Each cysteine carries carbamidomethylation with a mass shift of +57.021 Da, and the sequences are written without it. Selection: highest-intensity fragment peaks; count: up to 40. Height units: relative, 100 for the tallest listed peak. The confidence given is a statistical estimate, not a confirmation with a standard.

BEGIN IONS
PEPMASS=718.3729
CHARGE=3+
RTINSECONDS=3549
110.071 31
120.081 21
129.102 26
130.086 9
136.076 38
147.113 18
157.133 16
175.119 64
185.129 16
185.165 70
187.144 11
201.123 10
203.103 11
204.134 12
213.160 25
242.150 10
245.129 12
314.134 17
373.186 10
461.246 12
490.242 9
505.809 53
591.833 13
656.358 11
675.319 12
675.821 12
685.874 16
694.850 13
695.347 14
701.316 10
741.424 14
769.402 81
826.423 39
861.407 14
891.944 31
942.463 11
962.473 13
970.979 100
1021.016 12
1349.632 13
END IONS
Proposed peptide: LVGTMNPEEGDLRPQLLDR (toss-up, 50%); else LVGTMNPEEGDLRPQLIDR (toss-up, 50%)
I/L variants: identical fragment masses.
Assignments under the best match: y1 175.119 | y6 741.424 | y8^2 505.809 | y10^2 591.833 | y11^2 656.358 | y13^2 769.402 | y14^2 826.423 | y15^2 891.944 | y16^2 942.463 | y17^2 970.979 | b2 213.160 | y17-NH3^2 962.473 | a2 185.165 | internal-QL 242.150

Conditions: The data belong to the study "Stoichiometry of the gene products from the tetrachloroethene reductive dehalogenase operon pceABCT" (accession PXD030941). The sample originates from Dehalobacter restrictus. Proteins were proteolysed with trypsin. Instrument = Orbitrap Exploris 480; fragmentation = HCD.